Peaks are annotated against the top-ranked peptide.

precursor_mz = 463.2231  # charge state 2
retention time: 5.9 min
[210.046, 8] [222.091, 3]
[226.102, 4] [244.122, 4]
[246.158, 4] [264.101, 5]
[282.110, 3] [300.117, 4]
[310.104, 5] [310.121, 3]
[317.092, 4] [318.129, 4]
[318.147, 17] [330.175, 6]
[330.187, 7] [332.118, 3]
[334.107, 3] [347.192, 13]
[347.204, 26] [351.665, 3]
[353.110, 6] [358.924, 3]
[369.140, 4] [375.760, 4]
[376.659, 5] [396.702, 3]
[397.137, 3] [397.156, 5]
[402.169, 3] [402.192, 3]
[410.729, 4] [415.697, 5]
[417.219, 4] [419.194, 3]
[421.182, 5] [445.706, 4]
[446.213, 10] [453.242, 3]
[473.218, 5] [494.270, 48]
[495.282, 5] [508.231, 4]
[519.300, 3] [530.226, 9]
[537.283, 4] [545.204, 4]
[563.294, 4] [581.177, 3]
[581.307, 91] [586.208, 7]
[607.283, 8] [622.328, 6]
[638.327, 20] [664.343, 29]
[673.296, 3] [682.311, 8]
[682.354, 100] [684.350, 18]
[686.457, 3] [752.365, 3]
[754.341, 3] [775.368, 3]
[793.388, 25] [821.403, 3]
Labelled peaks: 246.158 -> y2 +AR | 347.204 -> y3 +T | 494.270 -> y4 +F | 581.307 -> y5 +S | 682.354 -> y6 +T | 330.175 -> y3-17 | 563.294 -> y5-18 | 664.343 -> y6-18 | 793.388 -> y7-17 | 396.702 -> y7-18^2
Best candidate: DQTSFTAR 99%
Precursor mass error: +1.7 ppm
Explained intensity: 54%
Cleavages seen: 5 of 7
Order not fixed by the main ion series: D1-Q2, A7-R8

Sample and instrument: The protease used was trypsin. Instrument = timsTOF Pro.